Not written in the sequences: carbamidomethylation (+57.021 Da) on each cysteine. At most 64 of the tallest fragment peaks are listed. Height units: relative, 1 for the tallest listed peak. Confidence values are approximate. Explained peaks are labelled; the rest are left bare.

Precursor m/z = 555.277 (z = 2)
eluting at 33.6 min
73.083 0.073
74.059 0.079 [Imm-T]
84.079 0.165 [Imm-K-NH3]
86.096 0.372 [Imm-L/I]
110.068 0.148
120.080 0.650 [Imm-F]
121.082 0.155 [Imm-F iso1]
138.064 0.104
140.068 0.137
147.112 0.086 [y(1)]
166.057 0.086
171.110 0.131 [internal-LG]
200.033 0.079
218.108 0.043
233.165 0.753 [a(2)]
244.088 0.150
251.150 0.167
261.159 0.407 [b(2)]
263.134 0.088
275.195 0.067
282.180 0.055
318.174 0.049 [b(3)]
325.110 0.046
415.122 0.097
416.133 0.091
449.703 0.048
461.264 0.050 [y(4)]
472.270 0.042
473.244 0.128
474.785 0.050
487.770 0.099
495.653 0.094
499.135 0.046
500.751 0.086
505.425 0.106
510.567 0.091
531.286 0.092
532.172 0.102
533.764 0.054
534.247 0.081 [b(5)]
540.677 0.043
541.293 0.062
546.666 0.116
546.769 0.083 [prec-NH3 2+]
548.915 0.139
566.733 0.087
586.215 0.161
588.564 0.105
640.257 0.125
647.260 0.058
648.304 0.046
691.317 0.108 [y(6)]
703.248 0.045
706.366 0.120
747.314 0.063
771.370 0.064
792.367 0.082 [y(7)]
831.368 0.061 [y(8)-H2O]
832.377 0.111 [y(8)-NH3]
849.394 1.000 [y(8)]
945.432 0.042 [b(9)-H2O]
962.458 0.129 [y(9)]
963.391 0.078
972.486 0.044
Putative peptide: FLGTDDQSVK (99%)
PTMs: none | Chemical formula: C48H76N12O18 | Theoretical neutral mass: 1108.5401 Da | Bonds covered: 7 of 9 | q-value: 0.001 | Observed mass: 1108.539 Da | Residues whose order the peaks leave open: Q7-V9

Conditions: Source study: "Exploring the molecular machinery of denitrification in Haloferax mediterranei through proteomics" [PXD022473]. This one is from Haloferax mediterranei ATCC 33500. Experimental condition: strain: R-4 (ATCC 33500); material: membrane fraction (detergent micelles); genotype: wild type; treatment: anaerobic with 50 mM nitrate (denitrifying); time: 6 days anaerobic incubation; medium: 20% salt water with 0.5% yeast extract; extract: Triton X-100 solubilised membrane proteins; method: reversed-phase peptide LC, positive ESI QTOF, Auto MS/MS. Cleaved with trypsin. Fragmented by CID.